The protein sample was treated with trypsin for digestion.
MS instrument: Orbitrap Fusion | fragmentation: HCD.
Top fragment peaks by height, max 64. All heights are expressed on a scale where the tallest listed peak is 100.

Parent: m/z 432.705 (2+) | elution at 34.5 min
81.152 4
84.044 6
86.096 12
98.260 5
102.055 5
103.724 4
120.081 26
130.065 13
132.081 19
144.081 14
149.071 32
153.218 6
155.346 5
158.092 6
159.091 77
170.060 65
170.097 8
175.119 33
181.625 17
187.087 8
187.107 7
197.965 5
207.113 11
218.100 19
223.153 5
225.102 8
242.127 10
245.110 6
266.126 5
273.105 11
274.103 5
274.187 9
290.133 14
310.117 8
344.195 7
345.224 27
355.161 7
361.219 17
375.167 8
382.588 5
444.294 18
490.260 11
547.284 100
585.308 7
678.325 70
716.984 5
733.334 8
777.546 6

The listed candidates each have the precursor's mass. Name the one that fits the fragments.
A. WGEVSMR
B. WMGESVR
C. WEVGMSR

B - WMGESVR. b and y ions matched: 2 for A, 6 for B and 2 for C.

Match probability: 99%
Assignments:
547.28: y5
159.09: imm(W)
678.33: y6
175.12: y1
361.22: y3
290.13: a2
490.26: y4
274.19: y2
344.20: y3-NH3
187.11: SV internal
158.09: y1-NH3
84.04: imm(E-H2O)
274.10: GES internal
102.06: imm(E)